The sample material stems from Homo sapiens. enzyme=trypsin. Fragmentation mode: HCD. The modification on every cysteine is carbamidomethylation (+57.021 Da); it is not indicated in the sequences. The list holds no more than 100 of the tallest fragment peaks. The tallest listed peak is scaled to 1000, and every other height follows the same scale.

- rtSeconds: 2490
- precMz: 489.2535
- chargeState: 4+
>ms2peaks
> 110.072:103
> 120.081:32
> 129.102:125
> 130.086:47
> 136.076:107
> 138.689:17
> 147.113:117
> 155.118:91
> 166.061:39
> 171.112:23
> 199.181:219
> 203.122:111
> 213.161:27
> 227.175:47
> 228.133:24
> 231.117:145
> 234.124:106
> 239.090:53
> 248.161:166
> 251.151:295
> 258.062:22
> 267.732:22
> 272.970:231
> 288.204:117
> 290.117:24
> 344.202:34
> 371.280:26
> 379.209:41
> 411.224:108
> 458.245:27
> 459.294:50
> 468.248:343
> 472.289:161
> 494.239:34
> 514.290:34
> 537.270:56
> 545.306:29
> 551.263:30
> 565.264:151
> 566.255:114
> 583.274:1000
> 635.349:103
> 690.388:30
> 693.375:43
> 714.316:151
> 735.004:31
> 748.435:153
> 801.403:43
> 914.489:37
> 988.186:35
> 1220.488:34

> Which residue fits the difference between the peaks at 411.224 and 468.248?
Gap of 57.024 observed, consistent with residue mass 57.021 for glycine (G).

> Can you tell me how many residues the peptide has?
17 residues in total.

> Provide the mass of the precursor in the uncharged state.
1952.985 Da, calculated as (m/z − 1.00728) × 4.

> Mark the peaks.
  147.113 y1 +K
  248.161 y2 +T
  411.224 y3 +Y
  468.248 y4 +G
  583.274 y5 +N(deam)
  714.316 y6 +M
  251.151 b2 +IH
  379.209 b3 +Q
  494.239 b4 +D
  551.263 b5 +G
  801.403 b7 +IH
  914.489 b8 +I
  514.290 b9++ +L
  129.102 y1-H2O
  130.086 y1-NH3
  565.264 y5-H2O
  693.375 y12-H2O++
  171.112 internal GI
  199.181 internal IL-CO
  213.161 internal LV
  227.175 internal IL
  458.245 internal LVNM
  110.072 immonium H
  136.076 immonium Y

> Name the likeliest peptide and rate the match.
IHQDGIHILVNMN(deam)GYTK (very strong)